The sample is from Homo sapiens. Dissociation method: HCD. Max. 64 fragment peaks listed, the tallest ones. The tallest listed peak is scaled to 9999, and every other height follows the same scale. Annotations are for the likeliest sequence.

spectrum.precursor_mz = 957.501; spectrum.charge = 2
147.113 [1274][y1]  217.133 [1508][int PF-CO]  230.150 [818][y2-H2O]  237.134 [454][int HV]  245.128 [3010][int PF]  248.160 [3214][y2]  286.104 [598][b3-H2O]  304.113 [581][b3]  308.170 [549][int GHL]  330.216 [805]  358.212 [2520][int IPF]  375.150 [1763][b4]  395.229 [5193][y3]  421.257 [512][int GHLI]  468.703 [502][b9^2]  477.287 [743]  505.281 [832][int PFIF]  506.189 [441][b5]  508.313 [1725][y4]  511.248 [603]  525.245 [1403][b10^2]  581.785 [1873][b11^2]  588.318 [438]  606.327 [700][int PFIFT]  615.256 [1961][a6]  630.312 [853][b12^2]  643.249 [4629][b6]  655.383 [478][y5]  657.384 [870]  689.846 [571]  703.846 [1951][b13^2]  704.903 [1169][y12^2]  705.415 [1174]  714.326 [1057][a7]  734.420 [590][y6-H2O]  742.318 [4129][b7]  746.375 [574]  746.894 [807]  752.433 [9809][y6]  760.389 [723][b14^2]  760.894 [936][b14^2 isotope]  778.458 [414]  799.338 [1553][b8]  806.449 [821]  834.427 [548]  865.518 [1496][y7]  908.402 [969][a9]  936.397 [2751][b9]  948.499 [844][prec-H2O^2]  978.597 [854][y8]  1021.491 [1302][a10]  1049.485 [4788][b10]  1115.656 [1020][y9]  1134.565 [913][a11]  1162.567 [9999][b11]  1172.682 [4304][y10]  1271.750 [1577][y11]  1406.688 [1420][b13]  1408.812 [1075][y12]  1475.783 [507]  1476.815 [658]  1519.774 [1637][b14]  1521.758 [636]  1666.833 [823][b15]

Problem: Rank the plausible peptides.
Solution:
- SSEAMHVGHLIPFIFTK (confidence 0.99)

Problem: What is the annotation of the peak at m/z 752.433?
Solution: m/z: 752.433 | Ion: y6 | Description: the last 6 residues (PFIFTK), charge 1+